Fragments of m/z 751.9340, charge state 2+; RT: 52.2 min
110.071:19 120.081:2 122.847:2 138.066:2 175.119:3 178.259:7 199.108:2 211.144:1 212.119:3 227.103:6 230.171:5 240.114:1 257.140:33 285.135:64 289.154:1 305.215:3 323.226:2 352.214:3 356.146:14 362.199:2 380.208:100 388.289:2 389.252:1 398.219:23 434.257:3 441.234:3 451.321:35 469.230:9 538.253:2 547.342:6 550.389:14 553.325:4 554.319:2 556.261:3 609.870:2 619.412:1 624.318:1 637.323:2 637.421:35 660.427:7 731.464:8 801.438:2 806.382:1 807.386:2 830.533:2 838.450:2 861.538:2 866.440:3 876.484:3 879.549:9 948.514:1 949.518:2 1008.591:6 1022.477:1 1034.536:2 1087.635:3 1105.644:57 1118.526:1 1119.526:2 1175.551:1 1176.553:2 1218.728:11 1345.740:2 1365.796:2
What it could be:
1. HFLPEEISVK[TMTpro]: 99%
Molecular formula: C64[13C]7H112N14[15N]2O19; Precursor mass error: +4.6 ppm; Share of listed intensity explained: 84%; Cleavages seen: 8 of 9; Observed mass: 1501.853 Da; Order taken from the database: E6-I7
Peak identities:
ion	m/z
y1	451.321
y2	550.389
y3	637.421
y5	879.549
y6	1008.591
y7	1105.644
y7++	553.325
y8	1218.728
y8++	609.870
y9	1365.796
b2	285.135
b3	398.219
b5	624.318
b7	866.440
y3-H2O	619.412
y5-H2O	861.538
y7-H2O	1087.635
b3-H2O	380.208
b9-H2O	1034.536
a2	257.140
a7	838.450
int. PE-CO	199.108
int. LP	211.144
int. PE	227.103
int. PEE	356.146
int. LPEE	469.230
int. PEEIS	556.261
H immonium	110.071
F immonium	120.081
intact tag	305.215

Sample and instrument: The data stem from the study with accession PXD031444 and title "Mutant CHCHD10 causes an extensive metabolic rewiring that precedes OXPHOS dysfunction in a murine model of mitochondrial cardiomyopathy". The biological source of the sample is Mus musculus. Sample details: material: heart. The sample was digested using trypsin. Spectra were recorded on Orbitrap Fusion Lumos using HCD fragmentation.